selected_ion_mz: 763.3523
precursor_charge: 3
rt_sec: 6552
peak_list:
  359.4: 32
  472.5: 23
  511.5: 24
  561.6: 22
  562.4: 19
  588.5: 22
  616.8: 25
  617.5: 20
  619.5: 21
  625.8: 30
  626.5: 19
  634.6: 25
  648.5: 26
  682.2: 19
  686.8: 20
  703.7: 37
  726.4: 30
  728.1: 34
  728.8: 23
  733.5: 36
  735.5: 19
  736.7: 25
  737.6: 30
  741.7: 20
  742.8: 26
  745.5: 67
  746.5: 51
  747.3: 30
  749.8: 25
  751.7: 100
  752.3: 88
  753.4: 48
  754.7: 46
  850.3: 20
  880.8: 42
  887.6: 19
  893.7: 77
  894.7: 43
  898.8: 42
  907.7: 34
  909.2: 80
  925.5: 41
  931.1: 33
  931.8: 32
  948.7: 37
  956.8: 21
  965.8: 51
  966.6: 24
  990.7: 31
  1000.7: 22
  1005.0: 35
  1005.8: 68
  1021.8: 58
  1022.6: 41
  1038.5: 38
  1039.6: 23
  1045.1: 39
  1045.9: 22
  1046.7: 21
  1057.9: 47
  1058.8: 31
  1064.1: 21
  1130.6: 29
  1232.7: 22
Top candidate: TC(cam)NVDYD(cam)IGATQC(cam)NFILAR (prob. 65%); or TC(cam)NVD(cam)YDIGATQC(cam)NFILAR (prob. 15%); or (cam)-TC(cam)NVDYDIGATQC(cam)NFILAR (prob. 5%)
Positional isomers that this scan does not fully resolve.
Protein match: Adipocyte enhancer-binding protein 1 (AEBP1, Q8IUX7)
Position in protein: 966-984
Observed mass: 2287.035 Da
Assigned peaks, assuming the first:
b15^2 909.2
y7 893.7
y8 1021.8
b16^2 965.8
b18^2 1057.9
y7+i 894.7
b7 925.5
y8+i 1022.6
b8 1038.5
y6 733.5
y15^2 907.7
y3 359.4
b11^2 634.6
y8^2 511.5
b8+i 1039.6
y4 472.5
y10-H2O^2 588.5
b16-H2O^2 or y16^2 956.8
y5 619.5
y14^2 850.3

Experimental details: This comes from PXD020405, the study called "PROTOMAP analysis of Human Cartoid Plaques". Organism(s): Homo sapiens. Recorded for this sample: material: carotid atherosclerotic plaque tissue; clinical group: carotid atherosclerosis; method: SDS-PAGE in-gel tryptic digest, label-free LC-MS/MS; fraction: gel band 1. Digestion protease: trypsin. Fragmented by CID. Fragment masses are of low resolution, good to about 0.5 m/z.